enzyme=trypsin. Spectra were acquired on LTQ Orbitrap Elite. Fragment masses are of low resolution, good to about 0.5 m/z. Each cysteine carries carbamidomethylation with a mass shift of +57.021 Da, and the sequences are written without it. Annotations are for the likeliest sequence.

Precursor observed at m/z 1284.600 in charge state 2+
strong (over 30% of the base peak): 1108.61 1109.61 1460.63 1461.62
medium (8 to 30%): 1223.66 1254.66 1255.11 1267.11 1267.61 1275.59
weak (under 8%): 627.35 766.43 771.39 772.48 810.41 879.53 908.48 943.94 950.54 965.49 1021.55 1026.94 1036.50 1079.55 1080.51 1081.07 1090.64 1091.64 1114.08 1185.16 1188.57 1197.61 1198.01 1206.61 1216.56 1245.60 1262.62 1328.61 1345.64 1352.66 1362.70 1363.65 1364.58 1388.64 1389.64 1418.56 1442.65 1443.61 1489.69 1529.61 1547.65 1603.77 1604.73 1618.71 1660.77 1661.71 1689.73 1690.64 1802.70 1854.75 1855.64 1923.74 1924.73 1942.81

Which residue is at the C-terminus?
Arginine, i.e. R.

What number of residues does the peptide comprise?
Residues: 25.

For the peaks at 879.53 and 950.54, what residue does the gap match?
The spacing of 71.01 matches alanine (A), whose residue mass is 71.04.

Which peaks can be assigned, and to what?
y6 = 766.43 | y7 +L = 879.53 | y8 +A = 950.54 | y9 +A = 1021.55 | y10 +S = 1108.61 | y11 +D = 1223.66 | y12 +E = 1352.66 | y13 +H = 1489.69 | y15 +GG = 1603.77 | y16 +G = 1660.77 | y23²⁺ = 1185.16 | b6 = 627.35 | b9 +SGH = 908.48 | b10 +G = 965.49 | b12 +GG = 1079.55 | b13 +H = 1216.56 | b14 +E = 1345.64 | b15 +D = 1460.63 | b16 +S = 1547.65 | b17 +A = 1618.71 | b18 +A = 1689.73 | b19 +L = 1802.70 | b22²⁺ +TQQ = 1080.51 | b24²⁺ +YA = 1197.61 | y10-H2O = 1090.64 | y10-NH3 = 1091.64 | y11-NH3 = 1206.61 | b15-H2O = 1442.65 | b15-NH3 = 1443.61 | p-H2O²⁺ = 1275.59 | y10 iso1 = 1109.61 | b15 iso1 = 1461.62 | y15 iso1 = 1604.73 | y16 iso1 = 1661.71 | b18 iso1 = 1690.64

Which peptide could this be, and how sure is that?
* AQAARESGHGGGHEDSAALTQQYAR, probability 99%

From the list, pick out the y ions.
y6, y7, y8, y9, y10, y11, y12, y13, y15, y16 and y23.

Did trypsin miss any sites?
Yes, 1; the enzyme did not cut after R5.

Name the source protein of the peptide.
30S ribosomal protein S1 (BAE27_06585, A0A1E7YN56), residues 524 to 548.